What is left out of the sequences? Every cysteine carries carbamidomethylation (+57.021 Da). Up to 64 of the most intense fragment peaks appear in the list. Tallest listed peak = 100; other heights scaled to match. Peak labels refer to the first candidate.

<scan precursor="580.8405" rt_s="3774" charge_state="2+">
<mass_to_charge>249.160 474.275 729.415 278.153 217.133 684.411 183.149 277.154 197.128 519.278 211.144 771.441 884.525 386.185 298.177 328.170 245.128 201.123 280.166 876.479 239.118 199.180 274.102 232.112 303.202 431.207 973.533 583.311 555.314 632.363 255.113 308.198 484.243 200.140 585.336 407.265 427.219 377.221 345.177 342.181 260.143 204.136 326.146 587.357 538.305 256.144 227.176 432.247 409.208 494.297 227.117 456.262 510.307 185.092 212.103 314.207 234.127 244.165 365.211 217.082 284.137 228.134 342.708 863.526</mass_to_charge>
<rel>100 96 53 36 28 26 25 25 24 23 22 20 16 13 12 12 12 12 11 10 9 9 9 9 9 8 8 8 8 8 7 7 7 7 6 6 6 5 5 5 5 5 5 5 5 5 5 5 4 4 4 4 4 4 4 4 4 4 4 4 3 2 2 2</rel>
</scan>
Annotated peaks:
278.153  y2
377.221  y3
474.275  y4
587.357  y5
684.411  y6
342.708  y6(2+)
771.441  y7
884.525  y8
277.154  b2
260.143  y2-H2O
456.262  y4-H2O
249.160  a2
183.149  internal PL-CO
185.092  internal SP
197.128  internal PV
199.180  internal IL-CO
201.123  internal LS
211.144  internal PL
227.176  internal IL
280.166  internal LSP-H2O
298.177  internal LSP
308.198  internal PLP
314.207  internal ILS
328.170  internal PVM
407.265  internal PLPV
538.305  internal PLPVM
Best candidate: YILSPLPVMK
Conf.: 0.99
Modifications: none | Precursor mass error: -0.9 ppm | Cleavages seen: 7 of 9 | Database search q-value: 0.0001 | Protein: Uncharacterized protein (LMXM_36_6330, E9AU67) | Protein positions: 232-241 | Observed mass: 1159.666 Da
Likely also present: WPFPISEGVK, charge 2, m/z 580.31; its peaks: b2 284.137, y3 303.202, b3 431.207, y4 432.247, y5 519.278, y6 632.363, y7 729.415, y8 876.479, y9 973.533

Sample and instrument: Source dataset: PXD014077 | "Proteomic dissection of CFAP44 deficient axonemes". The specimen is from Leishmania mexicana MHOM/GT/2001/U1103. Experimental condition: strain: MHOM/GT/2001/U1103 Cas9 T7; material: flagellar skeletons (axonemes) of promastigotes; genotype: parental (Cas9 T7); extract: detergent- and salt-insoluble flagellar skeleton fraction. The proteins were cleaved with trypsin. Measured on Q Exactive (HCD).